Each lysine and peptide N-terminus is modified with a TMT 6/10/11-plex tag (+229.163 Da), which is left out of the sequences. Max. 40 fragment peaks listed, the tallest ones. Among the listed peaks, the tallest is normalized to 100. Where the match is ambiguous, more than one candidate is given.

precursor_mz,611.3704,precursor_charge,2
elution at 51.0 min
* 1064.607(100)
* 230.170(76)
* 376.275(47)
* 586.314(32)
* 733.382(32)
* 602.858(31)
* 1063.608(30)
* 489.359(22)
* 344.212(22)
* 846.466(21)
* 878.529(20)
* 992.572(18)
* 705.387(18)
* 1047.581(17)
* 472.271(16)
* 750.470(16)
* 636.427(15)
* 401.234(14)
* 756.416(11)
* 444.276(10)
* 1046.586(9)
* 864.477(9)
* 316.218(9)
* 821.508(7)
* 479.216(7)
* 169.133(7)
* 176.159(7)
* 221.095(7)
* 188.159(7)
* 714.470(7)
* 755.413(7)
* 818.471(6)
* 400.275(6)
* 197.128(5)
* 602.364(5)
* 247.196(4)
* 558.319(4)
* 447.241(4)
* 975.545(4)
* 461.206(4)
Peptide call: NGANFLK
Confidence: 99%
Molecular formula: C50[13C]8H94N12[15N]2O14; Precursor mass error: -1.7 ppm; Intensity explained: 61%; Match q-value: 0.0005; Precursor neutral mass: 1220.726 Da; Residues the ladder does not order: none
Matched peaks: y1 at 376.275 | y2 at 489.359 | y3 at 636.427 | y4 at 750.470 | y5 at 821.508 | y6 at 878.529 | b1 at 344.212 | b2 at 401.234 | b3 at 472.271 | b4 at 586.314 | b5 at 733.382 | b6 at 846.466 | a1 at 316.218 | a3 at 444.276 | a4 at 558.319 | a5 at 705.387 | a6 at 818.471 | precursor-18^2+ at 602.364 | precursor-17^2+ at 602.858 | tag ion at 230.170

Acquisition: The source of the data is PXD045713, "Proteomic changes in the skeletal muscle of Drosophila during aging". The specimen is from Drosophila melanogaster. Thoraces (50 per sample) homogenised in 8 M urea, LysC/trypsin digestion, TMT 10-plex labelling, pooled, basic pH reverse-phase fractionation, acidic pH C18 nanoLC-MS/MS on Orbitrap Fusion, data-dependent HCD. Digestion was done with trypsin. Instrument used: Orbitrap Fusion. Fragmentation used: HCD.